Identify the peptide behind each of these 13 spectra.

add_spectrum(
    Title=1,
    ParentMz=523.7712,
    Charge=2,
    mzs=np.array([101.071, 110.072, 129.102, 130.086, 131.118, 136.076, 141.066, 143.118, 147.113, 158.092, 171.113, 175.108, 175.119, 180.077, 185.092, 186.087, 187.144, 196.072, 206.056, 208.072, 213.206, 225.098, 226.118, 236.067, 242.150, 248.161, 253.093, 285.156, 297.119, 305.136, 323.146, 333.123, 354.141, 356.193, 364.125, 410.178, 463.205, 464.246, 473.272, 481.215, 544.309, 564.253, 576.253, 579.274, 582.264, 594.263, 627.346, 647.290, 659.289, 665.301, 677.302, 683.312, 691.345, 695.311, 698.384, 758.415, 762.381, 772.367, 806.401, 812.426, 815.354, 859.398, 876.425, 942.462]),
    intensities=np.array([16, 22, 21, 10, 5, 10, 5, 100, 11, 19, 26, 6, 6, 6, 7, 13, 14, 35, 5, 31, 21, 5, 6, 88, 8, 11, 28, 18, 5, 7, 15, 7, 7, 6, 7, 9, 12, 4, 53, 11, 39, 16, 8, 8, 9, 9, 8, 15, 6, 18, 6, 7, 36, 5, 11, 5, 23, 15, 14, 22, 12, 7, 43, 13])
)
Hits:
  GINAM(ox)APQTK (prob. 99%)
Calculated mass: 1045.5226 Da | Stretches of unproven order: G1-I2, P7-Q8
Matched peaks: {"101.071": "immonium Q", "129.102": "y1-H2O", "130.086": "y1-NH3", "143.118": "a2", "147.113": "y1", "171.113": "b2", "248.161": "y2", "285.156": "b3", "333.123": "internal NAM(ox)", "356.193": "b4", "473.272": "y4", "544.309": "y5", "627.346": "y6-CH4SO", "691.345": "y6", "698.384": "y7-CH4SO", "762.381": "y7", "812.426": "y8-CH4SO", "859.398": "y8-NH3", "876.425": "y8"}

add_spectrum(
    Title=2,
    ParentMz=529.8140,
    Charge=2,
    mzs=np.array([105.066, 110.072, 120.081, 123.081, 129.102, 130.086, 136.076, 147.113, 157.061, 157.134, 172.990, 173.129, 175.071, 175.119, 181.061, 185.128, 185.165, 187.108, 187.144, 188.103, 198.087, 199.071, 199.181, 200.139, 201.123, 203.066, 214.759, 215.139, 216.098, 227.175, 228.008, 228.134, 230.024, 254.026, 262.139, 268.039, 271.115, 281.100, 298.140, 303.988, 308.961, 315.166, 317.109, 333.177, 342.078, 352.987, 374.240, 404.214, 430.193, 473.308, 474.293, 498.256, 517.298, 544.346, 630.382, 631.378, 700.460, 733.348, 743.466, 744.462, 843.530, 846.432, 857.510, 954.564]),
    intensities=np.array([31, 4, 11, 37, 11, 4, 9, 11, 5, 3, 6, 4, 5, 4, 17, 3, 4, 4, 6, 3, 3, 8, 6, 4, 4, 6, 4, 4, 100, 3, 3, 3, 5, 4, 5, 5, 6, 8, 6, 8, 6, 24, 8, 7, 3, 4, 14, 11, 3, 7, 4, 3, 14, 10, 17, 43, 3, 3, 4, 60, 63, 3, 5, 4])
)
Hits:
  SQVLSAVGGIK (prob. 99%)
Calculated mass: 1057.6132 Da | Stretches of unproven order: S1-Q2, G8-I10
Matched peaks: {"129.102": "y1-H2O", "130.086": "y1-NH3", "147.113": "y1", "173.129": "internal LS-CO", "188.103": "a2", "198.087": "b2-H2O", "199.071": "b2-NH3", "200.139": "internal QV-CO", "201.123": "internal LS", "216.098": "b2", "228.134": "internal QV", "298.140": "b3-NH3", "315.166": "b3", "374.240": "y4", "473.308": "y5", "498.256": "b5-NH3", "544.346": "y6", "631.378": "y7", "744.462": "y8", "843.530": "y9", "954.564": "y10-NH3"}

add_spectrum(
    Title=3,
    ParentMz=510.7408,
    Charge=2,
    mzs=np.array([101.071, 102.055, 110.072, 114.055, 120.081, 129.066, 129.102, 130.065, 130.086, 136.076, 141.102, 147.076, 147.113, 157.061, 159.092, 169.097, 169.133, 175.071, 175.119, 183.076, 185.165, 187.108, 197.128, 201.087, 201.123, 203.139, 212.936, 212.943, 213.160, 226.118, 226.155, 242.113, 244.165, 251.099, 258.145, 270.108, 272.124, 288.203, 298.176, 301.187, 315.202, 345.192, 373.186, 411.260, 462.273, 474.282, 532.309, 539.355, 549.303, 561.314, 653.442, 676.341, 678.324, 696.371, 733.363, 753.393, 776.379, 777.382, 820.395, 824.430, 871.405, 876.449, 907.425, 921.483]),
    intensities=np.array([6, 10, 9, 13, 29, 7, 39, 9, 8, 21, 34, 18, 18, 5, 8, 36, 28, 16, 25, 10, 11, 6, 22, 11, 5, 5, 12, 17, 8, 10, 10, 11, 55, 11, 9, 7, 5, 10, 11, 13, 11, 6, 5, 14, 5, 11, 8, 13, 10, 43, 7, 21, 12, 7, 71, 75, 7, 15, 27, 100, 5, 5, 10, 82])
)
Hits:
  (ac)-ASSGDSWIR (prob. 99%)
Calculated mass: 1019.4672 Da | Stretches of unproven order: none
Matched peaks: {"114.055": "b1", "159.092": "immonium W", "175.119": "y1", "183.076": "b2-H2O", "201.087": "b2", "270.108": "b3-H2O", "288.203": "y2", "474.282": "y3", "561.314": "y4", "676.341": "y5", "733.363": "y6", "820.395": "y7", "907.425": "y8"}

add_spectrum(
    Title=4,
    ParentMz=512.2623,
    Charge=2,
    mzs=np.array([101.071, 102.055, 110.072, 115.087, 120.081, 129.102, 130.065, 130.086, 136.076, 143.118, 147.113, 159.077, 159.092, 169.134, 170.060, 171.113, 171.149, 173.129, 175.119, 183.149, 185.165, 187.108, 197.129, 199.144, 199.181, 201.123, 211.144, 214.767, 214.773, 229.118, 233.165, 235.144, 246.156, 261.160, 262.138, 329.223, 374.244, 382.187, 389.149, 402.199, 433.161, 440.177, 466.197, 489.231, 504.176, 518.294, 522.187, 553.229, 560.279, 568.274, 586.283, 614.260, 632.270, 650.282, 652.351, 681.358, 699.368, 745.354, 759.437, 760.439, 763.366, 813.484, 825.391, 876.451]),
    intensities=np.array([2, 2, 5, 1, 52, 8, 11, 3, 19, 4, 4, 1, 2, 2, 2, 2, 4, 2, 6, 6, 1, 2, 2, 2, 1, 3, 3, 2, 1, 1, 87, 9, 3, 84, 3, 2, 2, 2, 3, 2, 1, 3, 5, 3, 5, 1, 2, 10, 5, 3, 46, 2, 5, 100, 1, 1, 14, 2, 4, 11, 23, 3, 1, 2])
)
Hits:
  FLLPSGM(ox)DK (prob. 99%)
Calculated mass: 1022.5107 Da | Stretches of unproven order: G6-M7
Matched peaks: {"120.081": "immonium F", "129.102": "y1-H2O", "130.086": "y1-NH3", "147.113": "y1", "183.149": "internal LP-CO", "211.144": "internal LP", "233.165": "a2", "261.160": "b2", "262.138": "y2", "374.244": "b3", "382.187": "y7 2+", "389.149": "internal PSGM(ox)", "402.199": "y4-CH4SO", "466.197": "y4", "489.231": "y5-CH4SO", "504.176": "internal PSGM(ox)D", "553.229": "y5", "586.283": "y6-CH4SO", "632.270": "y6-H2O", "650.282": "y6", "699.368": "y7-CH4SO", "745.354": "y7-H2O", "763.366": "y7", "876.451": "y8"}

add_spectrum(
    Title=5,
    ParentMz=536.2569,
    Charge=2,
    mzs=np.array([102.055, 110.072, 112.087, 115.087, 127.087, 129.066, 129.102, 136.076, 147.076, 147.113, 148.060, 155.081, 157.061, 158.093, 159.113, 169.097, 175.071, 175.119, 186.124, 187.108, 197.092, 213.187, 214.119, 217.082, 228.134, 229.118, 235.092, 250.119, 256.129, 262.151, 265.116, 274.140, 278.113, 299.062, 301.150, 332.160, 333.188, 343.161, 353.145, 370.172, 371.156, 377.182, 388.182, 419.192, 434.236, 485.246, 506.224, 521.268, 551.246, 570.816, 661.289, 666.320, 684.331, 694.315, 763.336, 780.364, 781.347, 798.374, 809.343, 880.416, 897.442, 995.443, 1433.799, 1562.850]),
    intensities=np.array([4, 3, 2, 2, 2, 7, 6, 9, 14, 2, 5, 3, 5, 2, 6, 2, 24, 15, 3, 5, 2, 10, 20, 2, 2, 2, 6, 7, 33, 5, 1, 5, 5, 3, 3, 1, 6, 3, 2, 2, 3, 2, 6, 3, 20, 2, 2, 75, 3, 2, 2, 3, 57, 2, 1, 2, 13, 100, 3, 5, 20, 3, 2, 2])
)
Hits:
  SSVNYSTASR (prob. 99%)
Calculated mass: 1070.4993 Da | Stretches of unproven order: none
Matched peaks: {"112.087": "immonium R-NH3", "136.076": "immonium Y", "147.076": "a2", "157.061": "b2-H2O", "158.093": "y1-NH3", "159.113": "internal SV-CO", "169.097": "internal SV-H2O", "175.071": "b2", "175.119": "y1", "186.124": "internal VN-CO", "187.108": "internal SV", "214.119": "internal VN", "250.119": "internal NY-CO", "256.129": "b3-H2O", "262.151": "y2", "274.140": "b3", "278.113": "internal NY", "301.150": "internal SVN", "333.188": "y3", "370.172": "b4-H2O", "371.156": "b4-NH3", "377.182": "internal VNY", "388.182": "b4", "434.236": "y4", "521.268": "y5", "551.246": "b5", "666.320": "y6-H2O", "684.331": "y6", "780.364": "y7-H2O", "781.347": "y7-NH3", "798.374": "y7", "880.416": "y8-NH3", "897.442": "y8"}

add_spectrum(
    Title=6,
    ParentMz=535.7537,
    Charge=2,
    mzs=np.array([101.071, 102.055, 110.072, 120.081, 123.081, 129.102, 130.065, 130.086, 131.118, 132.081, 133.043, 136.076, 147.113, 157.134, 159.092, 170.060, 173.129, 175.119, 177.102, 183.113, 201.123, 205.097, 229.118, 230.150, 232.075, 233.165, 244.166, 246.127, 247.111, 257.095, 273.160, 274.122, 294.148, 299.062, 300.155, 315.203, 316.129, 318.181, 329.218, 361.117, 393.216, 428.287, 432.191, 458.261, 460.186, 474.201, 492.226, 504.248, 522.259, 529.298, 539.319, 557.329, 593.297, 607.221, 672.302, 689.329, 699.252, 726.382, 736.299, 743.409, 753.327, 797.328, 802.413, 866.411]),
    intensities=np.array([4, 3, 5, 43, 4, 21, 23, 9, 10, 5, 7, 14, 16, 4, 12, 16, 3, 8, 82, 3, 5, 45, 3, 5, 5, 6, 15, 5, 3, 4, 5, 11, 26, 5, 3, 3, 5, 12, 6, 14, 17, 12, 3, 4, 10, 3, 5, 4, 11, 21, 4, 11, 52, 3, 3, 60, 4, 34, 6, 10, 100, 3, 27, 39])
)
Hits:
  GFIC(cam)AEVM(ox)K (prob. 99%)
Calculated mass: 1069.4936 Da | Stretches of unproven order: G1-F2
Matched peaks: {"102.055": "immonium E", "120.081": "immonium F", "129.102": "y1-H2O", "130.086": "y1-NH3", "133.043": "immonium C(cam)", "147.113": "y1", "177.102": "a2", "201.123": "internal EV-CO", "205.097": "b2", "229.118": "internal EV", "230.150": "y2-CH4SO", "232.075": "internal C(cam)A", "246.127": "internal IC(cam)-CO", "247.111": "internal VM(ox)", "274.122": "internal IC(cam)", "294.148": "y2", "300.155": "internal AEV", "318.181": "b3", "329.218": "y3-CH4SO", "361.117": "internal C(cam)AE", "393.216": "y3", "458.261": "y4-CH4SO", "460.186": "internal C(cam)AEV", "474.201": "internal IC(cam)AE", "492.226": "internal FIC(cam)A", "504.248": "y4-H2O", "522.259": "y4", "529.298": "y5-CH4SO", "593.297": "y5", "689.329": "y6-CH4SO", "736.299": "y6-NH3", "753.327": "y6", "802.413": "y7-CH4SO", "866.411": "y7"}

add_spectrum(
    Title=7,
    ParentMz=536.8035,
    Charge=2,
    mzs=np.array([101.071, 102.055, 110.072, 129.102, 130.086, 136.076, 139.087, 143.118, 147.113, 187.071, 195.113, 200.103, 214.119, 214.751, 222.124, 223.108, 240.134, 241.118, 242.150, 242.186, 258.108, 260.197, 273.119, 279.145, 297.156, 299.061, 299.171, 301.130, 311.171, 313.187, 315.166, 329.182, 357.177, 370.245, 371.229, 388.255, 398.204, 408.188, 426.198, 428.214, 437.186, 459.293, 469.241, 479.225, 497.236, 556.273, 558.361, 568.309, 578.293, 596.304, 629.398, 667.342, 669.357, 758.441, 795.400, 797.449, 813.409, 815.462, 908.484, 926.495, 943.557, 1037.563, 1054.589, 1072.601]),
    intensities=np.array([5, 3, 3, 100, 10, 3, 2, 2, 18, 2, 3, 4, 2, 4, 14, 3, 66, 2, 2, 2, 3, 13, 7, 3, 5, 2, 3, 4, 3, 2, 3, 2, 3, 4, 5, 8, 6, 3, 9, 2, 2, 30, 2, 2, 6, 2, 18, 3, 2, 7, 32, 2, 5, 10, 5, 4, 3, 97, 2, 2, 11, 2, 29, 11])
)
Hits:
  EKGEAVAQLK (prob. 99%)
Calculated mass: 1071.5924 Da | Stretches of unproven order: none
Matched peaks: {"101.071": "immonium Q", "102.055": "a1", "129.102": "y1-H2O", "130.086": "y1-NH3", "147.113": "y1", "187.071": "internal GE", "200.103": "internal AQ", "240.134": "b2-H2O", "241.118": "b2-NH3", "242.150": "internal QL", "242.186": "y2-H2O", "258.108": "internal GEA", "260.197": "y2", "297.156": "b3-H2O", "299.171": "internal VAQ", "313.187": "internal AQL", "315.166": "b3", "357.177": "internal GEAV", "370.245": "y3-H2O", "371.229": "y3-NH3", "388.255": "y3", "398.204": "b8-H2O 2+", "426.198": "b4-H2O", "459.293": "y4", "497.236": "b5-H2O", "558.361": "y5", "596.304": "b6-H2O", "629.398": "y6", "667.342": "b7-H2O", "758.441": "y7", "795.400": "b8-H2O", "797.449": "y8-H2O", "813.409": "b8", "815.462": "y8", "908.484": "b9-H2O", "926.495": "b9", "943.557": "y9", "1072.601": "parent"}

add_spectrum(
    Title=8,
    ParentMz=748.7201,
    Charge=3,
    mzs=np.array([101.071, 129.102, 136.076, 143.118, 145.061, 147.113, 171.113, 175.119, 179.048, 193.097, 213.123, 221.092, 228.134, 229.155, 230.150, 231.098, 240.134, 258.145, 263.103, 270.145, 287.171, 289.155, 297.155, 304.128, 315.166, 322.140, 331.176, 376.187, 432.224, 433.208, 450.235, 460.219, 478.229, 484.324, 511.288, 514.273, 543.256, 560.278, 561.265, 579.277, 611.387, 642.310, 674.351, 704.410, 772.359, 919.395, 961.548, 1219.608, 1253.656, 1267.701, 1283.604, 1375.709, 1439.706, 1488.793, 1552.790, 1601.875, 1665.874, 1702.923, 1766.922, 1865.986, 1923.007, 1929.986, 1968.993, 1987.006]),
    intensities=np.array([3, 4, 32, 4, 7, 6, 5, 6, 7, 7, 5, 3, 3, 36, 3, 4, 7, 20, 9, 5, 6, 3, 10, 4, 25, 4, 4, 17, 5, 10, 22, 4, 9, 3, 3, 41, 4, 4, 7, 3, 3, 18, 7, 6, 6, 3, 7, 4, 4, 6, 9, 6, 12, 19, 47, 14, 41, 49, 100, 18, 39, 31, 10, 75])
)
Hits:
  SGLGYTIIRPGPLM(ox)EEPGGQR (prob. 99%)
Calculated mass: 2243.1369 Da | Stretches of unproven order: S1-G2, P10-L13, P17-Q20
Matched peaks: {"101.071": "immonium Q", "136.076": "immonium Y", "143.118": "internal GL-CO", "145.061": "b2", "171.113": "internal GL", "175.119": "y1", "193.097": "internal GY-CO", "221.092": "internal GY", "228.134": "internal GLG", "230.150": "a3", "240.134": "b3-H2O", "258.145": "b3", "287.171": "a4", "297.155": "b4-H2O", "304.128": "internal GYT-H2O", "315.166": "b4", "322.140": "internal GYT", "450.235": "a5", "460.219": "b5-H2O", "478.229": "b5", "484.324": "internal TIIR", "514.273": "y5", "561.265": "b6-H2O", "579.277": "b6", "642.310": "y12 2+", "674.351": "b7-H2O", "772.359": "y7", "919.395": "y8", "961.548": "b9", "1219.608": "y12-CH4SO", "1283.604": "y12", "1375.709": "y13-CH4SO", "1439.706": "y13", "1488.793": "y14-CH4SO", "1552.790": "y14", "1601.875": "y15-CH4SO", "1665.874": "y15", "1702.923": "y16-CH4SO", "1766.922": "y16", "1865.986": "y17-CH4SO", "1923.007": "y18-CH4SO", "1929.986": "y17", "1968.993": "y18-H2O", "1987.006": "y18"}

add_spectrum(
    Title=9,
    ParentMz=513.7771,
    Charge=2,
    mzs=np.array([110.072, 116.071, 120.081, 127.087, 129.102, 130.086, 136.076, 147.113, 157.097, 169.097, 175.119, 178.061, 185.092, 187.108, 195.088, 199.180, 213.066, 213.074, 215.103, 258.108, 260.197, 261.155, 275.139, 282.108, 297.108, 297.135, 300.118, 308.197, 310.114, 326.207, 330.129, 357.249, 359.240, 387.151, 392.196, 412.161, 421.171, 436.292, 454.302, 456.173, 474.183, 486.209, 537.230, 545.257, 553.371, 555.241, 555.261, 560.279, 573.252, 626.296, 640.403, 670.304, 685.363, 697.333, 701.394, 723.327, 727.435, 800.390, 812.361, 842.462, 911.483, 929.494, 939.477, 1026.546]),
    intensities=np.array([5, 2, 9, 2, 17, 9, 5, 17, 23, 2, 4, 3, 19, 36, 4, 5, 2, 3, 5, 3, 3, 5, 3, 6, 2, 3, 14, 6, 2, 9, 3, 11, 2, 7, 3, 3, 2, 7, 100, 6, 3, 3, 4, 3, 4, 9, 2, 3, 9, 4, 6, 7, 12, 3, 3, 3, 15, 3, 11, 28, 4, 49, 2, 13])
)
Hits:
  PSDSSVPPLK (prob. 90%)
  DPSQEIPLK (prob. 5%)
The evidence is split between these peptides.
Calculated mass: 1025.5393 Da | Stretches of unproven order: none
Matched peaks (first sequence): {"129.102": "y1-H2O", "130.086": "y1-NH3", "147.113": "y1", "157.097": "a2", "169.097": "internal SV-H2O", "185.092": "b2", "187.108": "internal SV", "260.197": "y2", "282.108": "b3-H2O", "300.118": "b3", "308.197": "internal PPL", "357.249": "y3", "387.151": "b4", "436.292": "y4-H2O", "454.302": "y4", "456.173": "b5-H2O", "474.183": "b5", "545.257": "a6", "553.371": "y5", "555.241": "b6-H2O", "573.252": "b6", "640.403": "y6", "670.304": "b7", "727.435": "y7", "842.462": "y8", "911.483": "y9-H2O", "929.494": "y9", "1026.546": "parent"}

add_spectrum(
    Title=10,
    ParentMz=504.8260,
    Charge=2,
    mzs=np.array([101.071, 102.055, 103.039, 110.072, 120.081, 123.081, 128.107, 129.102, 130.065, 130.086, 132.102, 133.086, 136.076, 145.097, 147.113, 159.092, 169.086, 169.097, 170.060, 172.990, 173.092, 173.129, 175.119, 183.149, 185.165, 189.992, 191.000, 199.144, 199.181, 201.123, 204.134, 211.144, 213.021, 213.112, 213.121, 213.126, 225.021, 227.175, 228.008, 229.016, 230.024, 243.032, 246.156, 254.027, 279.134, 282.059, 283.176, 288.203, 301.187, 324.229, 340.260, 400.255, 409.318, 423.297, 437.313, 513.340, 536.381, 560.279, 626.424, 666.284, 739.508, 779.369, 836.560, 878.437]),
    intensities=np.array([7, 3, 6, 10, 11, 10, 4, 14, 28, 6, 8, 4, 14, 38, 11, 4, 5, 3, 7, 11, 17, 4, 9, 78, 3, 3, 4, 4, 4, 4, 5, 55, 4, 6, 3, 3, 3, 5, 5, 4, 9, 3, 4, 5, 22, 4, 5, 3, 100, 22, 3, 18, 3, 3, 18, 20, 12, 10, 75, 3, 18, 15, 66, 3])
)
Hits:
  TAPIIIVPGK (prob. 99%)
Calculated mass: 1007.6379 Da | Stretches of unproven order: T1-A2
Matched peaks: {"129.102": "y1-H2O", "130.086": "y1-NH3", "145.097": "a2", "147.113": "y1", "169.097": "internal AP", "173.092": "b2", "183.149": "internal PI-CO", "199.181": "internal II-CO", "204.134": "y2", "211.144": "internal PI", "227.175": "internal II", "283.176": "y3-H2O", "301.187": "y3", "324.229": "internal PII", "340.260": "internal III", "400.255": "y4", "423.297": "internal IIVP", "437.313": "internal PIII", "513.340": "y5", "536.381": "internal PIIIV", "626.424": "y6", "739.508": "y7", "836.560": "y8"}

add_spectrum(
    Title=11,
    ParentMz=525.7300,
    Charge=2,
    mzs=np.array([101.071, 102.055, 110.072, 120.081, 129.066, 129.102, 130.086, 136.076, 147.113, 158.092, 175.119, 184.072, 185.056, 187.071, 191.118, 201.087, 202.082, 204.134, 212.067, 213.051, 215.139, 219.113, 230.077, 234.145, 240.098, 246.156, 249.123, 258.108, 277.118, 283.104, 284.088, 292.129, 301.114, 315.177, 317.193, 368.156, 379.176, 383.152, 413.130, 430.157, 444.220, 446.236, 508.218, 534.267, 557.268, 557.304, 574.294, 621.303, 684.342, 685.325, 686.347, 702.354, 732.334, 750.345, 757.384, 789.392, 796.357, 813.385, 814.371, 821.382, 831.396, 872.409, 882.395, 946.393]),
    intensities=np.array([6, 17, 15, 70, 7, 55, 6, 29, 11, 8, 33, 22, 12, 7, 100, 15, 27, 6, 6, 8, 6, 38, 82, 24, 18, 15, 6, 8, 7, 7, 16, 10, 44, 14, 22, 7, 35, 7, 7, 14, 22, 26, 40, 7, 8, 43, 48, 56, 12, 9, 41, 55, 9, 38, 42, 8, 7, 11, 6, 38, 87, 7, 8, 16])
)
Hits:
  NDAELEGM(ox)R (prob. 99%)
Calculated mass: 1049.4448 Da | Stretches of unproven order: N1-D2, G7-M8
Matched peaks: {"102.055": "immonium E", "158.092": "y1-NH3", "175.119": "y1", "202.082": "a2", "212.067": "b2-H2O", "213.051": "b2-NH3", "230.077": "b2", "283.104": "b3-H2O", "284.088": "b3-NH3", "301.114": "b3", "315.177": "y3-CH4SO", "379.176": "y3", "413.130": "b4-NH3", "430.157": "b4", "444.220": "y4-CH4SO", "508.218": "y4", "557.304": "y5-CH4SO", "621.303": "y5", "686.347": "y6-CH4SO", "732.334": "y6-H2O", "750.345": "y6", "757.384": "y7-CH4SO", "821.382": "y7", "872.409": "y8-CH4SO"}

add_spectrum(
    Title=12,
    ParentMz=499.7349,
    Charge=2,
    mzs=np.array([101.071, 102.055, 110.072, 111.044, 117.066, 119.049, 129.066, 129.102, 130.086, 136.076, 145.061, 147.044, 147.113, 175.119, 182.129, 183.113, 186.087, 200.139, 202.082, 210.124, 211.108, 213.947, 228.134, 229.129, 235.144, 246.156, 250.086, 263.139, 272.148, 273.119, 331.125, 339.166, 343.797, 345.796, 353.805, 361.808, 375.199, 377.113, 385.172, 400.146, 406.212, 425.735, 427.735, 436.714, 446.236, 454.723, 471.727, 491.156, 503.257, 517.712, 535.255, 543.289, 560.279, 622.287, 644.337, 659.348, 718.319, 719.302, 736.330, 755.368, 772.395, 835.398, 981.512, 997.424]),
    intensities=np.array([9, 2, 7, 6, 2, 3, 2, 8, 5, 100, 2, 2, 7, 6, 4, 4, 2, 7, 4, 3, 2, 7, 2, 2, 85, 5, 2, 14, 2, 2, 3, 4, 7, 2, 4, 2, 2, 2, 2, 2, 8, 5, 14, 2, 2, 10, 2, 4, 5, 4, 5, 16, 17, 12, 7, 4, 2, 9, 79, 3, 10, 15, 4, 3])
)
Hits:
  YVNSEC(cam)VK (prob. 99%)
Calculated mass: 997.4539 Da | Stretches of unproven order: C6-V7
Matched peaks: {"102.055": "immonium E", "129.102": "y1-H2O", "130.086": "y1-NH3", "136.076": "immonium Y", "147.113": "y1", "202.082": "internal NS", "235.144": "a2", "263.139": "b2", "331.125": "internal NSE", "377.113": "internal SEC(cam)", "406.212": "y3", "491.156": "internal NSEC(cam)", "535.255": "y4", "622.287": "y5", "718.319": "y6-H2O", "719.302": "y6-NH3", "736.330": "y6", "835.398": "y7"}

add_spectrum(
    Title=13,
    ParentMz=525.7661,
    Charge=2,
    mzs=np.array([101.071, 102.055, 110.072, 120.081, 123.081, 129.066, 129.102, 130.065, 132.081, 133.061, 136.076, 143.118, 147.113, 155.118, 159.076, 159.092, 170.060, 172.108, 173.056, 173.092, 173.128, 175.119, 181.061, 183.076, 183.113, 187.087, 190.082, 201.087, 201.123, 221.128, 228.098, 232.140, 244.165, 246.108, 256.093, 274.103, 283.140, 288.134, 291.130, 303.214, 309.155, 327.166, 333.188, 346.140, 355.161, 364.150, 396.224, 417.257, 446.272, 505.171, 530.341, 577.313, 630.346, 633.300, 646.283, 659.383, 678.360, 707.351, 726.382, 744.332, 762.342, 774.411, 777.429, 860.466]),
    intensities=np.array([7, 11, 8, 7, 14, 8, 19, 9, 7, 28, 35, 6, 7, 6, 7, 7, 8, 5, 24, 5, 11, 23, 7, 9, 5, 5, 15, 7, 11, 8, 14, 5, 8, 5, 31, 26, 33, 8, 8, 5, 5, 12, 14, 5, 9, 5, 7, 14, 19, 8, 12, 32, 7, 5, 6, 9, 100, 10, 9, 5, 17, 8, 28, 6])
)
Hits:
  DGTVTMITGR (prob. 99%)
Calculated mass: 1049.5175 Da | Stretches of unproven order: D1-G2
Matched peaks: {"173.056": "b2", "175.119": "y1", "232.140": "y2", "246.108": "a3", "256.093": "b3-H2O", "274.103": "b3", "333.188": "y3", "355.161": "b4-H2O", "446.272": "y4", "577.313": "y5", "678.360": "y6", "777.429": "y7", "860.466": "y8-H2O"}

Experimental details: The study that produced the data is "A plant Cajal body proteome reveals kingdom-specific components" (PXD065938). Material from Nicotiana benthamiana was analysed. Digestion was done with trypsin. Fragment peaks have been charge-reduced to 1+ wherever their charge could be determined.